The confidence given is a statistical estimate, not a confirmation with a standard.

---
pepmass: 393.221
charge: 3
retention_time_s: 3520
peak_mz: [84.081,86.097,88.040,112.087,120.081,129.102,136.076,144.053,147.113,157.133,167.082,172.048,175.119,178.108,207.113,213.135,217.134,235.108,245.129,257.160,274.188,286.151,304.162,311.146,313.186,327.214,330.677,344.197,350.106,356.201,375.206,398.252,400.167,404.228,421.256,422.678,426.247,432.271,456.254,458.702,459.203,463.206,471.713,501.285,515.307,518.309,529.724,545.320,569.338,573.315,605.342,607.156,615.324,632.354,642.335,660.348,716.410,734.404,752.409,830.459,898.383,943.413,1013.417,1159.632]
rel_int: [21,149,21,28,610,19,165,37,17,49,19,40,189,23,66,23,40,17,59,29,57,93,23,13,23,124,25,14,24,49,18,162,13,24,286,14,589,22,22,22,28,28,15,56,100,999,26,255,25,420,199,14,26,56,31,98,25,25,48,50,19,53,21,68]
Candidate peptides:
1) RTPAFSPFVR, probability 0.99
Modifications: none
Explained intensity: 76%
Cleavages seen: 7 of 9
Protein's organism: Homo sapiens
Measured neutral mass: 1176.641 Da
Peak assignments: {"175.119": "y1", "274.188": "y2", "421.256": "y3", "518.309": "y4", "605.342": "y5", "752.409": "y6", "178.108": "b3++", "426.247": "b4", "573.315": "b5", "660.348": "b6", "330.677": "b6++", "257.160": "y2-NH3", "404.228": "y3-NH3", "501.285": "y4-NH3", "734.404": "y6-H2O", "642.335": "b6-H2O", "327.214": "a3", "398.252": "a4", "545.320": "a5", "632.354": "a6", "207.113": "internal FS-CO", "217.134": "internal PF-CO", "235.108": "internal FS", "245.129": "internal PF", "344.197": "internal PFV", "112.087": "immonium R-NH3", "120.081": "immonium F"}

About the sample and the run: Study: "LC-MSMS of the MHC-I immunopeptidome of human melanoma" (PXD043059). The sample derives from Homo sapiens. Conditions of this sample: extract: MHC class I immunoprecipitated peptides. The peptides went into the measurement without being digested by a protease. The instrument was orbitrap.